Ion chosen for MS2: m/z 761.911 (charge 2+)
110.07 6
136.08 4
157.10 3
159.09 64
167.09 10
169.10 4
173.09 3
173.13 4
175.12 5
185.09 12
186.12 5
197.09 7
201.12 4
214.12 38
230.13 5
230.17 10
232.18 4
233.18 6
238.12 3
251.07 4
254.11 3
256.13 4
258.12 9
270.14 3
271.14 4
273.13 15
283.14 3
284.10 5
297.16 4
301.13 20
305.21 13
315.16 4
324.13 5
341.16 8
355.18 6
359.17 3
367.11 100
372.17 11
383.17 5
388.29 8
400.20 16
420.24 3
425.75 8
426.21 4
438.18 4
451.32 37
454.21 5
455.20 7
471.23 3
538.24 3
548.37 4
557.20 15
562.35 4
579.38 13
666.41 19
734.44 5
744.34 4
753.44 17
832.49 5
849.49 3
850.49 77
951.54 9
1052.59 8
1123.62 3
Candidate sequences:
* VNWATTPSSQK(+304.21): 99%
PTMs: a TMTpro tag on K11 | Elemental formula: C61[13C]7H108N16[15N]2O21 | Theoretical neutral mass: 1521.8112 Da | Matched intensity: 63% | Precursor neutral mass: 1521.807 Da | Stretches of unproven order: V1-N2
Fragment ions: 157.10: internal-PS-CO, 159.09: Imm-W, 173.09: internal-AT, 185.09: internal-PS, 186.12: a2, 197.09: b2-NH3, 214.12: b2, 230.13: internal-WA-CO, 258.12: internal-WA, 273.13: internal-NW-CO, 301.13: internal-NW, 305.21: tag ion, 341.16: internal-WAT-H2O, 359.17: internal-WAT, 372.17: internal-NWA, 383.17: b3-NH3, 400.20: b3, 425.75: y5^2, 451.32: y1, 454.21: b4-NH3, 471.23: b4, 562.35: y2-NH3, 579.38: y2, 666.41: y3, 753.44: y4, 832.49: y5-H2O, 850.49: y5, 951.54: y6, 1052.59: y7, 1123.62: y8

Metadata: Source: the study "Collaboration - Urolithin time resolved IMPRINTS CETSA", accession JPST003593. Sample species: Homo sapiens. Experimental condition: strain: HEK293; material: cells; fraction: 8. Cleavage enzyme: trypsin. MS/MS on Q Exactive, fragmentation by HCD.